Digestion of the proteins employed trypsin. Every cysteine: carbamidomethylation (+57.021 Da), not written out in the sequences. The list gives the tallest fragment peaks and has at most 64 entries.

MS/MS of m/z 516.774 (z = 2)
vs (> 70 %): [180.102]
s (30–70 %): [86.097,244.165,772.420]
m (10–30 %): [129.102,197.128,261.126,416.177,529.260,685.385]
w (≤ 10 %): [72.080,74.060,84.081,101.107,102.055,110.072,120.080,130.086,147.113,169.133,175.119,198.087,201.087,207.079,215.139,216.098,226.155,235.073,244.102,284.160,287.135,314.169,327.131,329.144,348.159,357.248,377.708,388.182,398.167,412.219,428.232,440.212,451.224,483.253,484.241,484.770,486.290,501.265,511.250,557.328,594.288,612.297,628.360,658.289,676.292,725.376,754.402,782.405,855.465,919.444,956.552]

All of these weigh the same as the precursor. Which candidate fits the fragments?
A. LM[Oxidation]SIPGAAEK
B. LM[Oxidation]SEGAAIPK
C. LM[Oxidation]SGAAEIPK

C, namely LM[Oxidation]SGAAEIPK. b and y ions matched: 6 for A, 9 for B and 12 for C.

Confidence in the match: 0.99
Identified fragments:
Imm-K-NH3 84.081
Imm-L/I 86.097
Imm-K 101.107
Imm-E 102.055
y1-H2O 129.102
y1-NH3 130.086
y1 147.113
b2-CH4SO 197.128
SGA-H2O internal 198.087
AE internal 201.087
M[Oxidation]S-CO internal 207.079
SGA internal 216.098
y2-H2O 226.155
M[Oxidation]S internal 235.073
y2 244.165
b2 261.126
b3-CH4SO 284.160
SGAA internal 287.135
AEI internal 314.169
GAAE internal 329.144
b3 348.159
y3 357.248
y8-H2O++ 377.708
b5-CH4SO 412.219
y9-H2O++ 451.224
b6-CH4SO 483.253
prec-CH4SO++ 484.770
y4 486.290
y5 557.328
b7-CH4SO 612.297
y6 628.360
b7-H2O 658.289
b7 676.292
y7 685.385
b8-CH4SO 725.376
y8-H2O 754.402
y8 772.420
y9 919.444